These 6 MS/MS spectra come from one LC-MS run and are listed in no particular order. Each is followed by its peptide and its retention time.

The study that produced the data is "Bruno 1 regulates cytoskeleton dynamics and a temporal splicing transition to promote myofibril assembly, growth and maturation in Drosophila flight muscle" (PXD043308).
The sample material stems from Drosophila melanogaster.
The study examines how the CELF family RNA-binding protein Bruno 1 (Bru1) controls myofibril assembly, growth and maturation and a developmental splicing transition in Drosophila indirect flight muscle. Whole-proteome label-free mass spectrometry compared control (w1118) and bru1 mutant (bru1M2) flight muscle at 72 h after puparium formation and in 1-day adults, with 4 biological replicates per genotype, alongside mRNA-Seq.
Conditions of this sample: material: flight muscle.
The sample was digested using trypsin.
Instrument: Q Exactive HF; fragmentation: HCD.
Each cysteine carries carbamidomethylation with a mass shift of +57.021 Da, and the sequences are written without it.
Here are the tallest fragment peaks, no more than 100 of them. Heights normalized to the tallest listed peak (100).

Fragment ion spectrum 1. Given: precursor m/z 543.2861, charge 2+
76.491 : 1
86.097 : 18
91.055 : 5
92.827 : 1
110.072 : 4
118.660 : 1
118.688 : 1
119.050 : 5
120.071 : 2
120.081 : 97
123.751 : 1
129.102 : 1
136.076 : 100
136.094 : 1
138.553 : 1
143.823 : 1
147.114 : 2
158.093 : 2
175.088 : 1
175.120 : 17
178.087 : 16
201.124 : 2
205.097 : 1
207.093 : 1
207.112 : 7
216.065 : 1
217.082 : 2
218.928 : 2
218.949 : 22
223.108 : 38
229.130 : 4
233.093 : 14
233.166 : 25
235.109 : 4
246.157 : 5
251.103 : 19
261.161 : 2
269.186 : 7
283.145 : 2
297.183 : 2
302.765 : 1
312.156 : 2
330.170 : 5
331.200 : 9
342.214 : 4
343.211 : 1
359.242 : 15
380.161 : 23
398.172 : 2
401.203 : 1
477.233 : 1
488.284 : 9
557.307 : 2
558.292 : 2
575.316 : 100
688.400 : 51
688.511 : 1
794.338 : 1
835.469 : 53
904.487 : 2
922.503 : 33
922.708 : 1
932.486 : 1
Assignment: YSFISEIAR
Estimated confidence: 99%
Alternative assignments: -
Annotated peaks: 86.097 is imm(L/I), 120.081 is imm(F), 136.076 is imm(Y), 158.093 is y1-17, 175.120 is y1, 201.124 is internal-IS, 207.112 is internal-SF-28, 217.082 is internal-SE, 223.108 is a2, 229.130 is y2-17, 233.093 is b2-18, 233.166 is internal-FI-28, 235.109 is internal-SF, 246.157 is y2, 251.103 is b2, 261.161 is internal-FI, 312.156 is internal-ISE-18, 330.170 is internal-ISE, 342.214 is y3-17, 359.242 is y3, 380.161 is b3-18, 398.172 is b3, 401.203 is internal-SEIA, 477.233 is internal-FISE, 488.284 is y4, 557.307 is y5-18, 558.292 is y5-17, 575.316 is y5, 688.400 is y6, 835.469 is y7, 904.487 is y8-18, 922.503 is y8
RT: 55.6 min

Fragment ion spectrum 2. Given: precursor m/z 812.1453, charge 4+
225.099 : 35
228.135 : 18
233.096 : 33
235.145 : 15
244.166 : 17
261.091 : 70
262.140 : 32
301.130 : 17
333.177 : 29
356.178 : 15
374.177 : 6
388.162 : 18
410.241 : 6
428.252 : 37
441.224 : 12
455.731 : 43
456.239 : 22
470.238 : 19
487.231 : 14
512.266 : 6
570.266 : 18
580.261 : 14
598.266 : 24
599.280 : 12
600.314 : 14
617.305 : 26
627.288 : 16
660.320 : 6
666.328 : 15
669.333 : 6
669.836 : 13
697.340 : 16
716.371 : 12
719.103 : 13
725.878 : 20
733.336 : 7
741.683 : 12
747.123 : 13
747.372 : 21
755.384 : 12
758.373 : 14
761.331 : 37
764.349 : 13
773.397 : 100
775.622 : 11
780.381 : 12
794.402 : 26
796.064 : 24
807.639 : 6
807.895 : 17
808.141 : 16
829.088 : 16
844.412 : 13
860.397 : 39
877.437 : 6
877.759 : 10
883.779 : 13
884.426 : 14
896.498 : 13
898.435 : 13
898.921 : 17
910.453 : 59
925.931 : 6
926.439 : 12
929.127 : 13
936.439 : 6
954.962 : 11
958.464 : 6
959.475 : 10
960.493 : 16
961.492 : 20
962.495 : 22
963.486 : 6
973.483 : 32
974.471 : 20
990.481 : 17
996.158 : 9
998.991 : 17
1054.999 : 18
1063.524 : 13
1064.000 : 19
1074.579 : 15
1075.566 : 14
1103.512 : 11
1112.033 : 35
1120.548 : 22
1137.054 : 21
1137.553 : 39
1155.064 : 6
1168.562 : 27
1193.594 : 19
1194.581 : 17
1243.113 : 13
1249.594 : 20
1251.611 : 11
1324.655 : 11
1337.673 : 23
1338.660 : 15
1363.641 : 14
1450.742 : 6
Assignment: MEISHYVLFEGQSHHIAENIHGVFHADK
Estimated confidence: 99%
Alternative assignments: -
Annotated peaks: 225.099 is internal-SH, 228.135 is internal-NI, 233.096 is a2, 261.091 is b2, 262.140 is y2, 301.130 is internal-HY, 333.177 is y3, 374.177 is b3, 388.162 is internal-SHY, 441.224 is internal-HGVF, 455.731 is y8^2+, 470.238 is y4, 487.231 is internal-SHYV, 512.266 is y9^2+, 580.261 is b5-18, 598.266 is b5, 599.280 is b15^3+, 617.305 is y5, 660.320 is y12-18^2+, 666.328 is y18^3+, 669.333 is y12^2+, 716.371 is y6, 725.878 is y13^2+, 733.336 is a6, 741.683 is b19^3+, 747.123 is y26^4+, 747.372 is y26^4+ 13C, 755.384 is y7-18, 758.373 is y20^3+, 761.331 is b6, 773.397 is y7, 794.402 is y14^2+, 796.064 is y21^3+, 807.639 is p-18^4+, 807.895 is p-17^4+, 808.141 is p-17^4+ 13C, 829.088 is y22^3+, 860.397 is b7, 910.453 is y8, 929.127 is y24^3+, 954.962 is b16^2+, 973.483 is b8, 990.481 is b17^2+, 998.991 is y18^2+, 1054.999 is b18^2+, 1063.524 is y19^2+, 1103.512 is b19-17^2+, 1112.033 is b19^2+, 1120.548 is b9, 1137.054 is y20^2+, 1137.553 is y20^2+ 13C, 1168.562 is b20^2+, 1193.594 is y21^2+, 1243.113 is y22^2+, 1249.594 is b10, 1324.655 is y23^2+, 1337.673 is y12, 1450.742 is y13
RT: 56.9 min

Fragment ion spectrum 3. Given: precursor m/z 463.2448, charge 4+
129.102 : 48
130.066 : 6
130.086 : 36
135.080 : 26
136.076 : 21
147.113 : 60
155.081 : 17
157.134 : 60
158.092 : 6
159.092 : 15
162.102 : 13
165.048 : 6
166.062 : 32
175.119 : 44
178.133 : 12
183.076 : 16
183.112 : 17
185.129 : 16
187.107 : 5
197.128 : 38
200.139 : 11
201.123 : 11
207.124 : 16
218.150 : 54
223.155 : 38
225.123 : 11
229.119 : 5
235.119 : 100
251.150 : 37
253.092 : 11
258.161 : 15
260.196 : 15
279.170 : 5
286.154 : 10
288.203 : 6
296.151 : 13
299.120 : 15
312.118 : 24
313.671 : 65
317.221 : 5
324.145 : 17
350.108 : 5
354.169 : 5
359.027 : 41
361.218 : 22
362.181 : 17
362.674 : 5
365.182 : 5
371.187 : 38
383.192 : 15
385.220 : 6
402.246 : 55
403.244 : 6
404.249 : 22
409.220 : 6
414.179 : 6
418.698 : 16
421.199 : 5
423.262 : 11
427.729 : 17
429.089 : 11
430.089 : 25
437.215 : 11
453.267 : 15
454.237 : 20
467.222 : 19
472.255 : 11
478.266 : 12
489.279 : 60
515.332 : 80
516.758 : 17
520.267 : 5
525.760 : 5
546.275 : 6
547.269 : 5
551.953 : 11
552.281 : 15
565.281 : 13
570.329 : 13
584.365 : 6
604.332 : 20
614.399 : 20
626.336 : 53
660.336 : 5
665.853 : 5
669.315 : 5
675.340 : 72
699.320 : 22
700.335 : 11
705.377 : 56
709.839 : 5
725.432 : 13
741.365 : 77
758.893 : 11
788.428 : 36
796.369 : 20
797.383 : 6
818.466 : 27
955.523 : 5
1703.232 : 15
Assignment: VPHWVFEHLTAESVAK
Estimated confidence: 99%
Alternative assignments: -
Annotated peaks: 129.102 is y1-18, 130.086 is y1-17, 147.113 is y1, 159.092 is imm(W), 197.128 is b2, 200.139 is y2-18, 201.123 is y2-17, 218.150 is y2, 317.221 is y3, 404.249 is y4, 478.266 is y9^2+, 516.758 is b8^2+, 520.267 is b4, 551.953 is y14^3+, 604.332 is y6, 665.853 is y12^2+, 705.377 is y7, 758.893 is y13^2+, 818.466 is y8, 955.523 is y9
RT: 54.6 min

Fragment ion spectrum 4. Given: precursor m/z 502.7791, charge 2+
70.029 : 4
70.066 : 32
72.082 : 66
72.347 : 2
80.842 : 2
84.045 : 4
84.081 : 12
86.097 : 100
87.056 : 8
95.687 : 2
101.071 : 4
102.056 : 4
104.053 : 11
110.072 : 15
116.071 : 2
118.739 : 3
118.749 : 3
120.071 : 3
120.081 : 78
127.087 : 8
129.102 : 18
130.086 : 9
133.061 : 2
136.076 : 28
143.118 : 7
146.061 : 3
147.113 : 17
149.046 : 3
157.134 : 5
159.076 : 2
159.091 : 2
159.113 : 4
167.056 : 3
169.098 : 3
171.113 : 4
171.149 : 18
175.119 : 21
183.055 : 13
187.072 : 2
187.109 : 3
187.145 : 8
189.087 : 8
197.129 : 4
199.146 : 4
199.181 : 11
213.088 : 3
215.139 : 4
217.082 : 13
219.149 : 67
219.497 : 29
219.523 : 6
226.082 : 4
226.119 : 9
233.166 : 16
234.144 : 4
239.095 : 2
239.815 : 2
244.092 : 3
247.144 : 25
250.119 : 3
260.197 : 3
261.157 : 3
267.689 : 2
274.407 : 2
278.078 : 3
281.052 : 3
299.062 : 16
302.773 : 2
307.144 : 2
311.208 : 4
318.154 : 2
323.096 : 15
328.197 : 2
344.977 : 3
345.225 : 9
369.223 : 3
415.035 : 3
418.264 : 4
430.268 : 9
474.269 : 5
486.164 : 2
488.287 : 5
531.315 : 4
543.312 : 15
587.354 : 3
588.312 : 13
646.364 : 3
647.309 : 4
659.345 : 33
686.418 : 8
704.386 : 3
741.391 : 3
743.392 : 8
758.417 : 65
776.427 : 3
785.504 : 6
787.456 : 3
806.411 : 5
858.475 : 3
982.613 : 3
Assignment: FVVANEGLR
Estimated confidence: 99%
Alternative assignments: -
Annotated peaks: 72.082 is imm(V), 84.045 is imm(E-18), 86.097 is imm(L/I), 87.056 is imm(N), 102.056 is imm(E), 120.081 is imm(F), 143.118 is internal-VA-28, 159.076 is internal-EG-28, 171.113 is internal-VA, 171.149 is internal-VV-28, 175.119 is y1, 187.072 is internal-EG, 199.146 is internal-VV, 219.149 is a2, 226.082 is internal-NE-18, 244.092 is internal-NE, 247.144 is b2, 328.197 is b3-18, 345.225 is y3, 474.269 is y4, 588.312 is y5, 659.345 is y6, 741.391 is y7-17, 758.417 is y7
RT: 43.3 min

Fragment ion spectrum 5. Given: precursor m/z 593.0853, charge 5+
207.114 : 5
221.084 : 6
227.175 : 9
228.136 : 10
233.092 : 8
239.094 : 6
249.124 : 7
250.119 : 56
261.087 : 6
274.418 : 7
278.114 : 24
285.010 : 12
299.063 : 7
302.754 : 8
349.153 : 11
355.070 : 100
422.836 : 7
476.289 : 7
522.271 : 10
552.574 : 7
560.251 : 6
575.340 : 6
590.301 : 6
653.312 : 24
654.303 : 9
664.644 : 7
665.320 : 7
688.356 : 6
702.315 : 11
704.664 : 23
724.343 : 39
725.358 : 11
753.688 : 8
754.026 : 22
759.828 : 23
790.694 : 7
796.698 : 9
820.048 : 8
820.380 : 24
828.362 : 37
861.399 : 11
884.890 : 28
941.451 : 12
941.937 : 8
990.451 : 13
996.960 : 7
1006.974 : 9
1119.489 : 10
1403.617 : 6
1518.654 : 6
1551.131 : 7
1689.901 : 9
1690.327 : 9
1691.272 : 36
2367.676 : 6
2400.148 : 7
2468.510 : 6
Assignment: LINYAEFTQLLHDFHEEHAMEAFR
Estimated confidence: 99%
Alternative assignments: -
Annotated peaks: 227.175 is b2, 349.153 is internal-NYA, 522.271 is y4, 552.574 is y13^3+, 560.251 is y9^2+, 653.312 is y5, 702.315 is y11^2+, 724.343 is y6, 759.828 is y12^2+, 820.048 is y20^3+, 820.380 is y20^3+ 13C, 828.362 is y13^2+, 861.399 is y7, 884.890 is y14^2+, 941.451 is y15^2+, 990.451 is y8, 996.960 is y16-17^2+, 1119.489 is y9, 1403.617 is y11, 1518.654 is y12
RT: 74.2 min

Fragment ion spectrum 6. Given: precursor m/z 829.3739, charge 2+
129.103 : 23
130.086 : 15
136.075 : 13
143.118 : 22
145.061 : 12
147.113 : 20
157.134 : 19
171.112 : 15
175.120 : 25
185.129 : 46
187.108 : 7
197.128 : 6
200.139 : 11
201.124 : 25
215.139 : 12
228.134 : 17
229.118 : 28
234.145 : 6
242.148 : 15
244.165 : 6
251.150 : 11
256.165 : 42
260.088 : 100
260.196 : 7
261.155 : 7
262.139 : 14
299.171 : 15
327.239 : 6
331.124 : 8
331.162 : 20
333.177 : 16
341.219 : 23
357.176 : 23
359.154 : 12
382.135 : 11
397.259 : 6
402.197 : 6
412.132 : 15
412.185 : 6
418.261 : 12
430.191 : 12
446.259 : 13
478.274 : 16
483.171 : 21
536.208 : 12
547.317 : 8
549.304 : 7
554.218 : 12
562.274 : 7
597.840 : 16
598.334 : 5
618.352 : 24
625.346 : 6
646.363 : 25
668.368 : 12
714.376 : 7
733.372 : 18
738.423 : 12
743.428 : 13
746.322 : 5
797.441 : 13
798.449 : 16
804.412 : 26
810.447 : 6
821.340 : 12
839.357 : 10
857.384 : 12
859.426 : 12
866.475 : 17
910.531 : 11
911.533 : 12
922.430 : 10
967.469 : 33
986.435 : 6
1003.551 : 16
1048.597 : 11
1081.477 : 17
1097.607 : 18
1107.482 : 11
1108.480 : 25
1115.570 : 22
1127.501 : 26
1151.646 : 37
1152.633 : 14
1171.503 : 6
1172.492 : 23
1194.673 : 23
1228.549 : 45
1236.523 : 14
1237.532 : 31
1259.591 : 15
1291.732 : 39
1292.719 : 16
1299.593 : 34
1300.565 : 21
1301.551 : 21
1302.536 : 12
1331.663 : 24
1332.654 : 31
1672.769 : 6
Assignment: SGDVATCYADATLADK
Estimated confidence: 99%
Alternative assignments: -
Annotated peaks: 129.103 is y1-18, 130.086 is y1-17, 136.075 is imm(Y), 145.061 is b2, 147.113 is y1, 260.088 is b3, 262.139 is y2, 331.162 is a4, 333.177 is y3, 359.154 is b4, 402.197 is a5, 412.185 is b5-18, 430.191 is b5, 446.259 is y4, 618.352 is y6, 733.372 is y7, 804.412 is y8, 967.469 is y9, 1127.501 is y10, 1228.549 is y11, 1299.593 is y12
RT: 48.5 min